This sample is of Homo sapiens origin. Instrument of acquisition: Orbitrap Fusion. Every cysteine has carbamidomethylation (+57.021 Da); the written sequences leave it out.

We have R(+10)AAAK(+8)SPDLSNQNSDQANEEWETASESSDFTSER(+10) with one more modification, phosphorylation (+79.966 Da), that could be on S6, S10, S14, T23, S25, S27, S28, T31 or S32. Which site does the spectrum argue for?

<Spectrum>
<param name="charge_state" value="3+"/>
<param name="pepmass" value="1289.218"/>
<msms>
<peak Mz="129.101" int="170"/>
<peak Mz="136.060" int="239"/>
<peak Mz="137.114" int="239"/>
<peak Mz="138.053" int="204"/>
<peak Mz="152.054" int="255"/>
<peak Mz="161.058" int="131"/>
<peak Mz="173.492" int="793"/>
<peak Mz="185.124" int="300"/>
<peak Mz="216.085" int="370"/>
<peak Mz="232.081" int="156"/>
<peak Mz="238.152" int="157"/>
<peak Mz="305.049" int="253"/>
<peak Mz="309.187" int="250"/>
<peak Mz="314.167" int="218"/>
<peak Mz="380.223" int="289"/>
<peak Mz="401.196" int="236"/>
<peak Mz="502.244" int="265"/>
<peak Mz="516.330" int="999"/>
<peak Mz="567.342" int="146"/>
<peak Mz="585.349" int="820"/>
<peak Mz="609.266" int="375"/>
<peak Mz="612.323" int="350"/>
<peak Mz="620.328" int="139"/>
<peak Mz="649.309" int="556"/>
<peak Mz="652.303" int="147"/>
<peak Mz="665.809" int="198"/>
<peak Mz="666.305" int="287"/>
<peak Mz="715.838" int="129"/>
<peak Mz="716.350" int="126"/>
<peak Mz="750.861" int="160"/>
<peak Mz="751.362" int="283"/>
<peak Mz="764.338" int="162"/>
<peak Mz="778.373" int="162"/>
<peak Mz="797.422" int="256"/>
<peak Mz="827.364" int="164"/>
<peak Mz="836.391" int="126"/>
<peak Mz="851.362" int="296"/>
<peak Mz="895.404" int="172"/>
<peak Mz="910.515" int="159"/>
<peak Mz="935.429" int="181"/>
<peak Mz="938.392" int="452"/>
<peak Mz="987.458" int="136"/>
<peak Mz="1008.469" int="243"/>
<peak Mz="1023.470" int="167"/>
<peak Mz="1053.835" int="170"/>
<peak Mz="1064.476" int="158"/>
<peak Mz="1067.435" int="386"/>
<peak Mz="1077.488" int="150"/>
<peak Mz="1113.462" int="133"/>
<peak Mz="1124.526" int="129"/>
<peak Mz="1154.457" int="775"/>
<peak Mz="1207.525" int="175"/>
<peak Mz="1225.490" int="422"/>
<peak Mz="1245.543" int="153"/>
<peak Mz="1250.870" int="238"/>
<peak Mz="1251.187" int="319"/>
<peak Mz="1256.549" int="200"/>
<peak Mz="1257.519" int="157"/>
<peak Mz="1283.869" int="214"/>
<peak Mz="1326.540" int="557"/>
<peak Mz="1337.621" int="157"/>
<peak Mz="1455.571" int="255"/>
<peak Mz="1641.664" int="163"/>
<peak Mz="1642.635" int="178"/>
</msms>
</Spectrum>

When tested against b8 at 895.404 and b9 at 1008.469, the placement at S6 holds and the placement at S10 does not. Take b8 at 895.404, b9 at 1008.469 and b12 at 1337.621: this evidence fits S6 and not S14. Compatible with b15²⁺ at 827.364, b8 at 895.404 and y12 at 1326.540: S6. Not compatible: T23. R(+10)AAAK(+8)S(ph)PDLSNQNSDQANEEWETASESSDFTSER(+10), with S6 as the site.

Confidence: near certain
Marked peaks:
m/z 516.330: b5
m/z 585.349: b6-H3PO4
m/z 1154.457: y10
m/z 1326.540: y12
m/z 649.309: y5
m/z 938.392: y8
m/z 1225.490: y11
m/z 1067.435: y9
m/z 185.124: y1
m/z 851.362: y7
m/z 380.223: b4
m/z 666.305: b6-NH3
m/z 502.244: y4
m/z 797.422: b8-H3PO4
m/z 1455.571: y13
m/z 309.187: b3
m/z 1008.469: b9
m/z 401.196: y3
m/z 314.167: y2
m/z 1256.549: parent-H3PO4³⁺
m/z 895.404: b8
m/z 827.364: b15²⁺
m/z 1641.664: y14
m/z 764.338: y6
m/z 778.373: b15-H3PO4²⁺
m/z 910.515: b9-H3PO4
m/z 238.152: b2
m/z 1337.621: b12
m/z 1077.488: b10-H2O
m/z 620.328: b12-H3PO4²⁺